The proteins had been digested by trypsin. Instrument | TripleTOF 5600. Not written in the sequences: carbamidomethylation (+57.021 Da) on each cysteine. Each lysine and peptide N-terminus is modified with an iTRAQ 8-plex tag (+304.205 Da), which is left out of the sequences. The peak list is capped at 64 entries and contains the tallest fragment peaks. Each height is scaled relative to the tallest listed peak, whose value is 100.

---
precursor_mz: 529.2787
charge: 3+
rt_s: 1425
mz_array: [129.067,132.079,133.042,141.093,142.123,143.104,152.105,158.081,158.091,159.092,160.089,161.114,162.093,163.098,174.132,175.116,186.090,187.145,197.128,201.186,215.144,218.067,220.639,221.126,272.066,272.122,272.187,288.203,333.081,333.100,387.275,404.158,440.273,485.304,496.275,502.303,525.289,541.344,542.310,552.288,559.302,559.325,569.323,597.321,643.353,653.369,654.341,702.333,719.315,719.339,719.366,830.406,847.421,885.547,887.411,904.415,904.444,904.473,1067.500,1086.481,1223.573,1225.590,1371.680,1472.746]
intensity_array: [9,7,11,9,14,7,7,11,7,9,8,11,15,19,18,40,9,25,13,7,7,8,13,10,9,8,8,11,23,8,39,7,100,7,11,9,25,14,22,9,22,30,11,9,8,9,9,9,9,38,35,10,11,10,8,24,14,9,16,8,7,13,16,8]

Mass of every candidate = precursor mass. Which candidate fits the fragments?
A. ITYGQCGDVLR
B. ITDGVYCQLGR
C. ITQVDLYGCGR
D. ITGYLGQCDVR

A, namely ITYGQCGDVLR.

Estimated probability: 0.99
Ions assigned: 158.091 (y1-NH3) | 175.116 (y1) | 288.203 (y2) | 387.275 (y3) | 502.303 (y4) | 559.325 (y5) | 702.333 (y6-NH3) | 719.339 (y6) | 830.406 (y7-NH3) | 847.421 (y7) | 887.411 (y8-NH3) | 904.444 (y8) | 1067.500 (y9)